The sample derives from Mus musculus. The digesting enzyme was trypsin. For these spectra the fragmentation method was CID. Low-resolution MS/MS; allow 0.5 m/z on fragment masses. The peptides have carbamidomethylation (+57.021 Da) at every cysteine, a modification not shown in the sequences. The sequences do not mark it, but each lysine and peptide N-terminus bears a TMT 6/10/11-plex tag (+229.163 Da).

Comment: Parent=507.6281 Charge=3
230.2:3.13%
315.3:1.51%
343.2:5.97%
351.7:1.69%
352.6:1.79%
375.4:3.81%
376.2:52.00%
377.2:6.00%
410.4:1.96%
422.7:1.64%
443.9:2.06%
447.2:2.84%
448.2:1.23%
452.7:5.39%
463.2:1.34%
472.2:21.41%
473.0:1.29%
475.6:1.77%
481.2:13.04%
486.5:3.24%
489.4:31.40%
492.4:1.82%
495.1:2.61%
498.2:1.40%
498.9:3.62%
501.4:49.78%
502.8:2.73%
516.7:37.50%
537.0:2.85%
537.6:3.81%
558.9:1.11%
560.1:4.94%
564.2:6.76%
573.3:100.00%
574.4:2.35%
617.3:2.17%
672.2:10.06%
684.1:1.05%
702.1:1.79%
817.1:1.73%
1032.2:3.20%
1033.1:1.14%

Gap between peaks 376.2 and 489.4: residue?
They sit 113.2 apart, and that matches leucine or isoleucine (L/I) (residue mass 113.1).

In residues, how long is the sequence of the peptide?
11 residues.

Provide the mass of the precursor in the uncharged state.
Computed: 1519.862 Da. Method: (m/z − 1.00728) × 3.

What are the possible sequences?
TGQSVDSGAIK
ID confidence: very strong

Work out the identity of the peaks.
376.2: y1
377.2: y1+i
452.7: b7^2
472.2: b8-H2O^2 or y2-NH3
481.2: b8^2
489.4: y2
501.4: prec-H2O^3
516.7: b9^2
564.2: b10-H2O^2
573.3: b10^2
617.3: y4

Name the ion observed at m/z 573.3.
m/z 573.3 = b10^2; the first 10 residues (TGQSVDSGAI), charge 2+.

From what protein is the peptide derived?
Golgi-associated PDZ and coiled-coil motif-containing protein (Gopc, Q8BH60), residues 138 to 148.